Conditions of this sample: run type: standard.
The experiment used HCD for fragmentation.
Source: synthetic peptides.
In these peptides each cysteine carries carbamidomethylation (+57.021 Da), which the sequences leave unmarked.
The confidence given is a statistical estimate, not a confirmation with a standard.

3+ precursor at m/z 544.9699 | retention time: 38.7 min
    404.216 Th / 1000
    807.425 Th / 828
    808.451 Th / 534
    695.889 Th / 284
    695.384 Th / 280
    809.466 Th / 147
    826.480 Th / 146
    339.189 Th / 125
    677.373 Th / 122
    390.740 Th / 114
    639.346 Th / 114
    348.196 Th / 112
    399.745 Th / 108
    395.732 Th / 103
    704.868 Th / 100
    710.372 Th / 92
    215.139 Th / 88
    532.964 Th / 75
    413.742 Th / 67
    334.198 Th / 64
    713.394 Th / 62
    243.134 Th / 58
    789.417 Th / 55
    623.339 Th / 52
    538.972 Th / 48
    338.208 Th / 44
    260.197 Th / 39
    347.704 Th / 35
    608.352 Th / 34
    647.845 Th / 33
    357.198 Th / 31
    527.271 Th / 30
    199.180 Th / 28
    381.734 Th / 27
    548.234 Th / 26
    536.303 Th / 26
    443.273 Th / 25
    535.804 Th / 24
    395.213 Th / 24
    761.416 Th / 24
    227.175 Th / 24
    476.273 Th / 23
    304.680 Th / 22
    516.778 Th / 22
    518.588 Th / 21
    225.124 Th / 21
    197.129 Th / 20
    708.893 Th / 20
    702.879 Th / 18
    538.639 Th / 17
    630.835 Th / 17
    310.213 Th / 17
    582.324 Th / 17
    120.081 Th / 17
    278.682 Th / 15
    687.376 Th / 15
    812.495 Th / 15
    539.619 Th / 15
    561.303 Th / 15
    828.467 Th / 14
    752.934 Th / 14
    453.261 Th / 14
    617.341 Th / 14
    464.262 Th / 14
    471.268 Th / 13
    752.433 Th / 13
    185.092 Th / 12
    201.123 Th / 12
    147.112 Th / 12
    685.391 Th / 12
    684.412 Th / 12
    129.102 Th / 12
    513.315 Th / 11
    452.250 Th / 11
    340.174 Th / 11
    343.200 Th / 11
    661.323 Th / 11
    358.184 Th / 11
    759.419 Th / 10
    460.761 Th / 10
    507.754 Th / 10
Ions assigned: 120.081 immonium F; 129.102 y1-H2O; 147.112 y1; 185.092 PS internal; 199.180 LI-CO internal; 201.123 SL internal; 215.139 a2; 225.124 b2-H2O; 227.175 LI internal; 243.134 b2; 260.197 y2; 304.680 b5-H2O²⁺; 338.208 b3-H2O; 340.174 NRS-H2O internal; 348.196 b6-H2O²⁺; 357.198 b6²⁺; 358.184 NRS internal; 395.213 y7-H2O²⁺; 404.216 y7²⁺; 413.742 b7²⁺; 452.250 b4-H2O; 453.261 b8-H2O²⁺; 460.761 y8²⁺; 464.262 y12³⁺; 471.268 INRS internal; 476.273 y4; 538.972 precursor-H2O³⁺; 548.234 PSFSE internal; 582.324 y10²⁺; 608.352 b5-H2O; 623.339 y5; 630.835 y11-NH3²⁺; 639.346 y11²⁺; 661.323 PSFSEI internal; 687.376 y12-NH3²⁺; 695.384 b6-H2O; 695.889 y12²⁺; 710.372 y6; 713.394 b6; 752.433 y13²⁺; 752.934 y13²⁺+i; 789.417 y7-H2O; 807.425 y7; 826.480 b7
Leading candidate: ELINRSLPSFSEIK, 0.99
Formula: C73H121N19O23 | Error: -0.2 ppm | Neutral mass: 1631.888 Da | Order not shown by the fragments: R5-S6, S11-E12